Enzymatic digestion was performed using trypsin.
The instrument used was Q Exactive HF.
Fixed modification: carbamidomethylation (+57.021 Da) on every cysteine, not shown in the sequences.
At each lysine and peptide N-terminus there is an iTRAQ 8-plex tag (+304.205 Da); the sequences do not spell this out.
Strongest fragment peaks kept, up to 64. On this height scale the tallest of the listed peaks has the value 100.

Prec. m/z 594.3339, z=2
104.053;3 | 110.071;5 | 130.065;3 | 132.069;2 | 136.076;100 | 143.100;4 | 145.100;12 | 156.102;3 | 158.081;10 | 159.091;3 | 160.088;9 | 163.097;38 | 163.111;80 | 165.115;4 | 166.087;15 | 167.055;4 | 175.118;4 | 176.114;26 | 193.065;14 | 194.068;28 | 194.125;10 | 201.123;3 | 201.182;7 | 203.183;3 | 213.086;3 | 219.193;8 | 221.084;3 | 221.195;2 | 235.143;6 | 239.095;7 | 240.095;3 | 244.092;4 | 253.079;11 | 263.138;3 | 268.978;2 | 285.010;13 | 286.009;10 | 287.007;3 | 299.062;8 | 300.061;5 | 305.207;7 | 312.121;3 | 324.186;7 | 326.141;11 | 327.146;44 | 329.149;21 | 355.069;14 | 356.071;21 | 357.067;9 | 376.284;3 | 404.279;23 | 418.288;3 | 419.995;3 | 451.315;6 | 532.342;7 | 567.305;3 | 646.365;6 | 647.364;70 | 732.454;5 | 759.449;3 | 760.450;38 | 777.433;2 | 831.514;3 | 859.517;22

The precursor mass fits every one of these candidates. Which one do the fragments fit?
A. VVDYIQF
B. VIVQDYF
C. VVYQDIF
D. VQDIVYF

Candidate D, VQDIVYF.

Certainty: 0.98
Marked peaks:
166.09,y(1)
329.15,y(2)
404.28,b(1)
532.34,b(2)
647.36,b(3)
760.45,b(4)
859.52,b(5)
376.28,a(1)
732.45,a(4)
136.08,immonium Y